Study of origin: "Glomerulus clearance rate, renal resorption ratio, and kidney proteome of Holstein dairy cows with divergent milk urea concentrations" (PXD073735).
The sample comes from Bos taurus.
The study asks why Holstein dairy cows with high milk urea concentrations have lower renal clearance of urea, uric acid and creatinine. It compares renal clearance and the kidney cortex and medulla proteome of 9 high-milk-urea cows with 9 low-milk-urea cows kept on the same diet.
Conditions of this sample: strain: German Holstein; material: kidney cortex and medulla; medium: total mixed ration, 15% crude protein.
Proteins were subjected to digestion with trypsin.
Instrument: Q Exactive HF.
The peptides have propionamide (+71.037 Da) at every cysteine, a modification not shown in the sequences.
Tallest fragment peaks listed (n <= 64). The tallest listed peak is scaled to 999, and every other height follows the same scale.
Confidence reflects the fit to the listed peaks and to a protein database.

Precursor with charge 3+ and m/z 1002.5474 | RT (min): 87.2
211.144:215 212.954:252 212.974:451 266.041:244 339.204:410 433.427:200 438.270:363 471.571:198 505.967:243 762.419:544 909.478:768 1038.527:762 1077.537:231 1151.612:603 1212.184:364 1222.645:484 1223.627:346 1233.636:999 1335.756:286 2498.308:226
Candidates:
1) HCVGLSAPQLGVPLQVLALEFPETLFR: 0.90
Molecular formula: C139H221N35O37S
Precursor error: -0.2 ppm
Bonds covered: 8 of 26
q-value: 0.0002
From protein: Peptide deformylase (PDF, F1N5S7)
Residues whose order the peaks leave open: H1-L10, G11-V12, P13-V16, P22-R27
Ion assignments:
int. PL	211.144
int. PQL	339.204
int. VPLQ	438.270
y6+	762.419
y7+	909.478
y8+	1038.527
b10+	1077.537
y9+	1151.612
y10+	1222.645
b12+	1233.636
y11+	1335.756